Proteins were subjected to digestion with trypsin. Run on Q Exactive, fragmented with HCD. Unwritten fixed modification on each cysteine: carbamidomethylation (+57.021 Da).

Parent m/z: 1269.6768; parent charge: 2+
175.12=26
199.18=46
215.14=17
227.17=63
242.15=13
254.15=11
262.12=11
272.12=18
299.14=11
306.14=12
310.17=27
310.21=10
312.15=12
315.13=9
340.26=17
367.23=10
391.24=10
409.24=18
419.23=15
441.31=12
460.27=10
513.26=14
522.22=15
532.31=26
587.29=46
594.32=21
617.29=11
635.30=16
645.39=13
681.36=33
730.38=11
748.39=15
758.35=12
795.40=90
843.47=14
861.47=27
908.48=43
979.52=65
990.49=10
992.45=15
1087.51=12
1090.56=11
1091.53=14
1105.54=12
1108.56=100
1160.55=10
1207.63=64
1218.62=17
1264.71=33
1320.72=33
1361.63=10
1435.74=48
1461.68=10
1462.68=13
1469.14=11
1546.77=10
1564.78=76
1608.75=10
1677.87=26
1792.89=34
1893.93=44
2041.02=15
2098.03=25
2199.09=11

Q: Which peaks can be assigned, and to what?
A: a2 (199.18), internal LT (215.14), b2 (227.17), internal TGF (306.14), y2 (310.17), b3 (340.26), y3-H2O (391.24), y3 (409.24), internal LTGF (419.23), b4 (441.31), y5 (594.32), b6 (645.39), y6 (681.36), y7 (795.40), b8-H2O (843.47), b8 (861.47), y8 (908.48), y9 (979.52), y10-H2O (1090.56), y10-NH3 (1091.53), y10 (1108.56), y11 (1207.63), b11 (1218.62), y12 (1320.72), y13 (1435.74), y14-H2O (1546.77), y14 (1564.78), y15 (1677.87), y16 (1792.89), y17 (1893.93), y18 (2041.02), y19 (2098.03), y20 (2199.09)

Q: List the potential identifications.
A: IILTGFTDIEDLVEAINSGQVYK
Chance of being right: 99%

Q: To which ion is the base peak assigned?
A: Peak at m/z 1108.56, assigned y10: the last 10 residues (EAINSGQVYK), charge 1+.

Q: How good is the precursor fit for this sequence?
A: Since the calculated m/z is 1269.6705, the error works out to +4.9 ppm.